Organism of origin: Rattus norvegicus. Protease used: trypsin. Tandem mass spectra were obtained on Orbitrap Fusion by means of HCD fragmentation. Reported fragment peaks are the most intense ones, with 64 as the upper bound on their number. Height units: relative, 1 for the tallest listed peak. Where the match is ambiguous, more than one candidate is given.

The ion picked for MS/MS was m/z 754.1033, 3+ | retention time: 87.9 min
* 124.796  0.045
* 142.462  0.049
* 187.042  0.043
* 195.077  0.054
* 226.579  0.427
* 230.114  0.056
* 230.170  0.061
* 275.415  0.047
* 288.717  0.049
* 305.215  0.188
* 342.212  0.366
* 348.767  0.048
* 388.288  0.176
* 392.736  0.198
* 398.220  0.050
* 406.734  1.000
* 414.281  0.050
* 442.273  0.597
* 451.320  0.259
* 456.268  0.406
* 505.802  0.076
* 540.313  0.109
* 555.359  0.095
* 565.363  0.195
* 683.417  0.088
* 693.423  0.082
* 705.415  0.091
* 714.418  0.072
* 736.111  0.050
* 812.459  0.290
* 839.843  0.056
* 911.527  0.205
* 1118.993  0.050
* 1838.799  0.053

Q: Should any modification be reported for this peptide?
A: Yes, namely a TMTpro tag on the N-terminus and a TMTpro tag on K14.

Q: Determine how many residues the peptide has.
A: The peptide is 14 residues long.

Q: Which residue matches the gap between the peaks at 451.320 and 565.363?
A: The spacing of 114.043 matches asparagine (N), whose residue mass is 114.043.

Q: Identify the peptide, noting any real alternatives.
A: (tmtpro)-HIQEVVSLQTQQNK(tmtpro), 0.99

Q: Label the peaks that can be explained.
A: int(QT) 230.114; whole tag 305.215; b3 2+ 342.212; b4-NH3 2+ 398.220; b4 2+ 406.734; a1 414.281; b1 442.273; y1 451.320; b5 2+ 456.268; b6 2+ 505.802; b7-H2O 2+ 540.313; b2 555.359; y2 565.363; b3 683.417; y3 693.423; b4 812.459; b5 911.527

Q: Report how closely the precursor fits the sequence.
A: The computed m/z is 754.1017; the error is therefore +2.1 ppm.

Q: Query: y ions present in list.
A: y1, y2 and y3.